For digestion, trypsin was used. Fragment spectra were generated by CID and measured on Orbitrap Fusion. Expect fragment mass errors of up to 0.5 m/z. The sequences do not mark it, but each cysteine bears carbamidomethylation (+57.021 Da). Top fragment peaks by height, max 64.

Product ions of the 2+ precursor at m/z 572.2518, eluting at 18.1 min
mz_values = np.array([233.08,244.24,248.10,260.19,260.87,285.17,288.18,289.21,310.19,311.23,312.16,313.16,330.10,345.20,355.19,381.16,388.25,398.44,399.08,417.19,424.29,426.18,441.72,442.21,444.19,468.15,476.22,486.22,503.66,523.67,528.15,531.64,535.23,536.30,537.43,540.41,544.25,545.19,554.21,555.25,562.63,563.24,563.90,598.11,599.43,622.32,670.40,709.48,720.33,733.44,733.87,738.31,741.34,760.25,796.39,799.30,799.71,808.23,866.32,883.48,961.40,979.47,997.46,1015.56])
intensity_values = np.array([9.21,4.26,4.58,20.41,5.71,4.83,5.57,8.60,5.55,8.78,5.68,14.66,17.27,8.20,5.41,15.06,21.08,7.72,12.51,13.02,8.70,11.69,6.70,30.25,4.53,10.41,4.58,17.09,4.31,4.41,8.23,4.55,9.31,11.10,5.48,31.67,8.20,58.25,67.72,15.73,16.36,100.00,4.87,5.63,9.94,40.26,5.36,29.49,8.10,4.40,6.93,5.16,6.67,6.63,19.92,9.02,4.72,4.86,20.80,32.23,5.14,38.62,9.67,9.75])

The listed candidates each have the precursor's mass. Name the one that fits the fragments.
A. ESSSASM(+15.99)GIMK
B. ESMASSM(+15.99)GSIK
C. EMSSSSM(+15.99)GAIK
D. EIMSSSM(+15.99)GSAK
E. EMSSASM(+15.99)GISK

Answer: C
Matching b and y ions: 2 for A, 4 for B, 13 for C, 1 for D and 8 for E.

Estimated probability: 99%
Ion assignments:
  233.08 a2
  260.19 y2
  313.16 y3-H2O
  330.10 b3-H2O
  355.19 y7²⁺
  388.25 y4
  417.19 b4-H2O
  442.21 y9²⁺
  535.23 y5
  563.24 precursor-H2O²⁺
  622.32 y6
  709.48 y7
  738.31 b7-H2O
  796.39 y8
  866.32 b9-H2O
  883.48 y9
  979.47 b10-H2O
  997.46 b10 or y10-NH3